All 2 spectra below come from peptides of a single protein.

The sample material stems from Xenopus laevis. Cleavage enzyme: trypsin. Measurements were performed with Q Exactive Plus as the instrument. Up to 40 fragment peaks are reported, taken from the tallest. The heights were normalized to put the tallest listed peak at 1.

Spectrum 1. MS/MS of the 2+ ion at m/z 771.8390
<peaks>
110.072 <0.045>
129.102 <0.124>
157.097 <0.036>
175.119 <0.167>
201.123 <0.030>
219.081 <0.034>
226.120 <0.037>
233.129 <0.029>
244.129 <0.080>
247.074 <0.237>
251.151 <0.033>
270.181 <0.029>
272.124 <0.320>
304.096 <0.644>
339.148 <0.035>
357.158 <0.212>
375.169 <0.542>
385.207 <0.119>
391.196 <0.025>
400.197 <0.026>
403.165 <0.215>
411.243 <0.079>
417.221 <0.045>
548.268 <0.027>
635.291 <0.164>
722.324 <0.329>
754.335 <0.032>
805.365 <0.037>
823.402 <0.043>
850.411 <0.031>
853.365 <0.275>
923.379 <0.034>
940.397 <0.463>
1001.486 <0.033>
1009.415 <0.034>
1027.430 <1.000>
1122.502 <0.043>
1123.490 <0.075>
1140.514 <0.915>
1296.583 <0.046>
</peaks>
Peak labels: [(175.119, "y1 +R"), (417.221, "y3 +NQ"), (635.291, "y5 +SM"), (722.324, "y6 +S"), (853.365, "y7 +M"), (940.397, "y8 +S"), (1027.430, "y9 +S"), (1140.514, "y10 +L"), (247.074, "b2 +MD"), (304.096, "b3 +G"), (403.165, "b4 +V"), (400.197, "y3-NH3"), (923.379, "y8-NH3"), (1009.415, "y9-H2O"), (1122.502, "y10-H2O"), (1123.490, "y10-NH3"), (219.081, "a2"), (375.169, "a4"), (129.102, "int(GV-CO)"), (157.097, "int(GV)"), (201.123, "int(LS)"), (270.181, "int(GVL)"), (272.124, "int(DGV)"), (385.207, "int(DGVL)")]
Assignment: MDGVLSSMSSMNQR
Posterior probability: 99%

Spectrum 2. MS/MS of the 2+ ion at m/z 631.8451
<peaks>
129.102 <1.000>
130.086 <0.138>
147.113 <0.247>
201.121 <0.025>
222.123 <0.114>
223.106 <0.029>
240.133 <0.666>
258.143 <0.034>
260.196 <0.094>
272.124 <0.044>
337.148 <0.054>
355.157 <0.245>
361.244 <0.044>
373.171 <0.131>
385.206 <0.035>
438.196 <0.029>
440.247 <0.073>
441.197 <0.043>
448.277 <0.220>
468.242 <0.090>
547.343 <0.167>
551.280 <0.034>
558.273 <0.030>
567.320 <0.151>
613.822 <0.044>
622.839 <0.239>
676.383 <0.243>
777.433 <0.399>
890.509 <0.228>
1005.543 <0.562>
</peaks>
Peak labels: [(147.113, "y1 +K"), (260.196, "y2 +L"), (361.244, "y3 +T"), (448.277, "y4 +S"), (547.343, "y5 +V"), (676.383, "y6 +E"), (777.433, "y7 +T"), (890.509, "y8 +L"), (1005.543, "y9 +D"), (567.320, "y10^2 +K"), (258.143, "b2 +EK"), (373.171, "b3 +D"), (129.102, "y1-H2O"), (130.086, "y1-NH3"), (240.133, "b2-H2O"), (355.157, "b3-H2O"), (468.242, "b4-H2O"), (622.839, "p-H2O^2")]
Assignment: EKDLTEVSTLK
Posterior probability: 99%

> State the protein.
DCC-interacting protein 13-beta (appl2.L, Q642Q2).

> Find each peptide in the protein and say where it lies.
EKDLTEVSTLK (120-130), MDGVLSSMSSMNQR (222-235).

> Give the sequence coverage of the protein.
The covered part amounts to 25 of 662 residues (4%).